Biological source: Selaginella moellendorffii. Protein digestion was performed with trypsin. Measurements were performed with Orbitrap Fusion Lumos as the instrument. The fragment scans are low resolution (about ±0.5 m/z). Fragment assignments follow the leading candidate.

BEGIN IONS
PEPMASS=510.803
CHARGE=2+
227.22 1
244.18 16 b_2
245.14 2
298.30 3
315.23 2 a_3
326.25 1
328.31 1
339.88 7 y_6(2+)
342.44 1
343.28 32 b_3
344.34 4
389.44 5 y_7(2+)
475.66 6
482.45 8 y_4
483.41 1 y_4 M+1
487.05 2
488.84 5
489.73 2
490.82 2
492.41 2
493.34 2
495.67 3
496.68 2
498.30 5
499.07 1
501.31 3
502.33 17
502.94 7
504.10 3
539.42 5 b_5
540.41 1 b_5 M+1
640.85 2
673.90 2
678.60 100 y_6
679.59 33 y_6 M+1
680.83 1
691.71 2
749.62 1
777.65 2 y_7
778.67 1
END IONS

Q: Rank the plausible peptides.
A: WGVPVPLPR - 0.98